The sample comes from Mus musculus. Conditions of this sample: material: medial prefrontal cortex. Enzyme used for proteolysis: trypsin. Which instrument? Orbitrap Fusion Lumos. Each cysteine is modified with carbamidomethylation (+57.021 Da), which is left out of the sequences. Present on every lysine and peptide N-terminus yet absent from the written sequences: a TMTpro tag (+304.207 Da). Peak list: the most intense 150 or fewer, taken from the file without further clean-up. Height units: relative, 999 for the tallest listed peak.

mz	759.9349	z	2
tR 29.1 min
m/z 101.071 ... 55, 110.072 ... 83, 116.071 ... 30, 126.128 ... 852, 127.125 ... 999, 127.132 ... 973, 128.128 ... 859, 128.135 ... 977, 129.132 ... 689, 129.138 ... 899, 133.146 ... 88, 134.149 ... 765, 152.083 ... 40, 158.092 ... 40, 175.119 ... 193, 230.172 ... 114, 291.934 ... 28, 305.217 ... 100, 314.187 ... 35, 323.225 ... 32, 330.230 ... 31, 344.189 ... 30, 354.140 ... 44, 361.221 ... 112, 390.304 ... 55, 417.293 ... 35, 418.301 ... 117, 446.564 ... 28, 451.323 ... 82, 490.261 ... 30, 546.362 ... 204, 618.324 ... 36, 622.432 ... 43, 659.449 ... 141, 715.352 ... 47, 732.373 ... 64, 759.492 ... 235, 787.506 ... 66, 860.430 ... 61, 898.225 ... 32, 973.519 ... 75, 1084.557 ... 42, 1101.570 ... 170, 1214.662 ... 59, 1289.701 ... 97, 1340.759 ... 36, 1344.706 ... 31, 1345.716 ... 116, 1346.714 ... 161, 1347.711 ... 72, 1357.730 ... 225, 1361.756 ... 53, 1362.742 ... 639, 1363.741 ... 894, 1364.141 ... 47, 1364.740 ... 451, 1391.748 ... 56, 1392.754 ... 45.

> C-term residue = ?
R = arginine.

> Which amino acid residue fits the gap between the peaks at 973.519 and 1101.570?
Observed difference: 128.051. Matching residue: glutamine (Q). Residue mass: 128.059.

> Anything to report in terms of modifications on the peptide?
None to report.

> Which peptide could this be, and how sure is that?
{"LQLQNQESVR": 0.99}

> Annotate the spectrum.
| m/z | ion |
|---|---|
| 127.125 | reporter |
| 128.135 | reporter |
| 127.132 | reporter |
| 129.138 | reporter |
| 128.128 | reporter |
| 126.128 | reporter |
| 134.149 | reporter |
| 129.132 | reporter |
| 546.362 | b2 |
| 175.119 | y1 |
| 1101.570 | y9 |
| 659.449 | b3 |
| 418.301 | b1 |
| 361.221 | y3 |
| 305.217 | intact tag |
| 133.146 | reporter |
| 973.519 | y8 |
| 787.506 | b4 |
| 732.373 | y6 |
| 860.430 | y7 |
| 390.304 | a1 |
| 101.071 | imm(Q) |
| 715.352 | y6-17 |
| 1084.557 | y9-17 |
| 158.092 | y1-17 |
| 618.324 | y5 |
| 490.261 | y4 |
| 344.189 | y3-17 |